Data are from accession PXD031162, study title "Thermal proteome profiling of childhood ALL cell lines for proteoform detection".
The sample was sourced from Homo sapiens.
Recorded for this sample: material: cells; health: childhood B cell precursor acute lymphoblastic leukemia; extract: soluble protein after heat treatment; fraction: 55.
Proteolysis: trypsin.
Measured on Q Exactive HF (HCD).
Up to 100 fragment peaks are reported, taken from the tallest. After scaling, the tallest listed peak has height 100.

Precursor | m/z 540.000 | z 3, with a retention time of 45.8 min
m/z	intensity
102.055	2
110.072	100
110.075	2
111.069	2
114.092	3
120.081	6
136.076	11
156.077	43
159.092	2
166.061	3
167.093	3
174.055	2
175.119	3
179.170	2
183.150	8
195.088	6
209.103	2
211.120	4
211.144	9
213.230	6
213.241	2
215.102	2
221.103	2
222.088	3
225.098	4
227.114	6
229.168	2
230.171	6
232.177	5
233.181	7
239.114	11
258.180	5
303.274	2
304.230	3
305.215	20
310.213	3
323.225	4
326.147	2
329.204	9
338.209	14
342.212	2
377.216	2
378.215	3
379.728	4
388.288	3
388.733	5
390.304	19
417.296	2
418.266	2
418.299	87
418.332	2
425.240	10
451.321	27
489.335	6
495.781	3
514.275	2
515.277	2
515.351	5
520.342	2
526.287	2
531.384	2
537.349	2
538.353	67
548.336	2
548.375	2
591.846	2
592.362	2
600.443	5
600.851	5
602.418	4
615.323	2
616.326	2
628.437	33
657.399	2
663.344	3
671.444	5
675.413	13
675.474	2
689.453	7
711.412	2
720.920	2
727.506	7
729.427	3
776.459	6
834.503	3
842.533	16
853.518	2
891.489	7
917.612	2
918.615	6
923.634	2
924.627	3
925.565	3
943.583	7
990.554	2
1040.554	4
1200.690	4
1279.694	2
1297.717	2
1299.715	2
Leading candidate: (tmtpro)-LPLVDTHSK(tmtpro)
Estimated confidence: high, 99%
Modified residues: a TMTpro tag on the N-terminus and a TMTpro tag on K9 | Chemical formula: C61[13C]14H126N14[15N]4O20 | Theoretical neutral mass: 1616.9747 Da | Intensity explained: 70% | Backbone bonds with an ion: 8 of 8 | Specificity: one end was not made by the enzyme
Ions assigned: 451.32 -> y(1), 538.35 -> y(2), 675.41 -> y(3), 338.21 -> y(3)^2, 776.46 -> y(4), 388.73 -> y(4)^2, 891.49 -> y(5), 990.55 -> y(6), 495.78 -> y(6)^2, 1200.69 -> y(8), 600.85 -> y(8)^2, 418.30 -> b(1), 515.35 -> b(2), 628.44 -> b(3), 727.51 -> b(4), 842.53 -> b(5), 943.58 -> b(6), 520.34 -> y(2)-18, 657.40 -> y(3)-18, 329.20 -> y(3)-18^2, 379.73 -> y(4)-18^2, 591.85 -> y(8)-18^2, 925.57 -> b(6)-18, 390.30 -> a(1), 600.44 -> a(3), 183.15 -> PL-28 internal, 211.12 -> TH-28 internal, 211.14 -> PL internal, 215.10 -> VD internal, 221.10 -> TH-18 internal, 225.10 -> HS internal, 239.11 -> TH internal, 310.21 -> PLV internal, 326.15 -> THS internal, 425.24 -> PLVD internal, 526.29 -> PLVDT internal, 663.34 -> PLVDTH internal, 110.07 -> immonium H, 305.22 -> whole tag